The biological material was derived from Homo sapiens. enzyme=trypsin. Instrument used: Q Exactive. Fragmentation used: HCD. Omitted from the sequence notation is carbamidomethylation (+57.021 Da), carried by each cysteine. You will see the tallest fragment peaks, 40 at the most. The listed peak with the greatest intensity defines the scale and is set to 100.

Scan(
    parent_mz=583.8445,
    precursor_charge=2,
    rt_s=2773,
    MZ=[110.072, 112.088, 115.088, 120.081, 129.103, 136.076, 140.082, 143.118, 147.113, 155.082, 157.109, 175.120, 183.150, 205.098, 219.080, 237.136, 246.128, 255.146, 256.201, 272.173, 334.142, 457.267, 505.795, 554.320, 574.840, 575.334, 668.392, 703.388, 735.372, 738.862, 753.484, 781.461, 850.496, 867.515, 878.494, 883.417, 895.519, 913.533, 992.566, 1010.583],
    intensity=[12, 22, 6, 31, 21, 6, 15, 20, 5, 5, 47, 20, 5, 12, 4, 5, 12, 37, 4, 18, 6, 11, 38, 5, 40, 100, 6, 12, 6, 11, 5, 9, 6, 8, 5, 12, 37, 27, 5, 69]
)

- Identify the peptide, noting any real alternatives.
  RPPLGFLNPR
Estimated probability: 0.99

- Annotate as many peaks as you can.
  Imm-R-NH3 (112.088) | Imm-F (120.081) | y1-H2O (157.109) | y1 (175.120) | internal-GF (205.098) | b2-NH3 (237.136) | y2-NH3 (255.146) | y2 (272.173) | y8++ (457.267) | y9++ (505.795) | prec-H2O++ (574.840) | prec-NH3++ (575.334) | b6 (668.392) | y6 (703.388) | b8-NH3 (878.494) | b8 (895.519) | y8 (913.533) | b9 (992.566) | y9 (1010.583)

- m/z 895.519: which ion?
  The annotation at m/z 895.519 is b8, which stands for the first 8 residues (RPPLGFLN), charge 1+.

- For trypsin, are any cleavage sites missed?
  Missed sites: 0.

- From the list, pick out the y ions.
  y1, y2, y6, y8 and y9.